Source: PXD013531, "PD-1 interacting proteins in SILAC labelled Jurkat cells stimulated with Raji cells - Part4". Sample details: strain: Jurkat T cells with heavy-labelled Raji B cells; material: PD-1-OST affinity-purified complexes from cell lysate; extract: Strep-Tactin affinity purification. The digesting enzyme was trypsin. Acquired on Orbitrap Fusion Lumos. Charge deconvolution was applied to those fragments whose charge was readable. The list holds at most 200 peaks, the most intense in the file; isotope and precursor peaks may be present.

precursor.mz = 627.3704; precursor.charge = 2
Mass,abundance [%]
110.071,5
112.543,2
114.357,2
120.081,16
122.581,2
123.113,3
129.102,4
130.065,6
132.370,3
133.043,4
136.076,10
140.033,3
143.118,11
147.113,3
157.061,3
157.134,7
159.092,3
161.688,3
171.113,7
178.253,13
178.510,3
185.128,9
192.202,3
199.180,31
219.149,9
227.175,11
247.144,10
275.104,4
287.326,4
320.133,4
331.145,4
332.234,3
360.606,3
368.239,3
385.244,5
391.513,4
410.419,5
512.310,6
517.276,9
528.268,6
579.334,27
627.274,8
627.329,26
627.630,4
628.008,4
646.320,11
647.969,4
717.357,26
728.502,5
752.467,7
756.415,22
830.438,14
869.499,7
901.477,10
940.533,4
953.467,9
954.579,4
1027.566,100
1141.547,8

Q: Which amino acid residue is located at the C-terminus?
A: The residue is arginine (R).

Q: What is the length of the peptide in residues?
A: The peptide has 11 residues.

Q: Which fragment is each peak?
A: y1 185.128; y6 756.415; y7 869.499; y8 940.533; y9 1027.566; b2 227.175; b4 385.244; a2 199.180

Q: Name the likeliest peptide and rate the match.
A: IISAISELLER[+10.0083]
Reliability: secure

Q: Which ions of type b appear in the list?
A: b2 and b4.

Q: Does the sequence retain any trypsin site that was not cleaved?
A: Missed sites: 0.

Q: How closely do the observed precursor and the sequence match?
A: We calculate m/z 627.3706, so the error is -0.3 ppm.